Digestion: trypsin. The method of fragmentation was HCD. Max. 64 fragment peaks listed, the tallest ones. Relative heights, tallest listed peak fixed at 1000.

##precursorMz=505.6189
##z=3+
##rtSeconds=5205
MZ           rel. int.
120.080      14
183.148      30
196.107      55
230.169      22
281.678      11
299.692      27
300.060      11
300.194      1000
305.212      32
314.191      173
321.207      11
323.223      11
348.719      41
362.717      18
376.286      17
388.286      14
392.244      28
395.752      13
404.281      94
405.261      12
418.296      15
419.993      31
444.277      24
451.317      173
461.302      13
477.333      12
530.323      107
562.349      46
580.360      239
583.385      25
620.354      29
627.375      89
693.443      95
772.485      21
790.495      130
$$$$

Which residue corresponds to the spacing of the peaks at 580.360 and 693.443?
The gap comes to 113.083. The residue that fits is leucine or isoleucine (L/I), residue mass 113.084.

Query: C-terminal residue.
Lysine, i.e. K.

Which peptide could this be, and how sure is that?
[TMTpro]-VGS[Phospho]PPLEK[TMTpro]
Conf.: confident

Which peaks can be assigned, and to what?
[(580.360, "y2"), (451.317, "y1"), (790.495, "y4"), (530.323, "b3-H3PO4"), (693.443, "y3"), (404.281, "b1"), (627.375, "b4-H3PO4"), (562.349, "y2-H2O"), (305.212, "tag ion"), (444.277, "y5^2"), (772.485, "y4-H2O"), (376.286, "a1"), (461.302, "b2"), (395.752, "y4^2"), (281.678, "y2-H2O^2")]

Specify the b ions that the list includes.
b1 and b2.

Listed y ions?
y1, y2, y3, y4 and y5.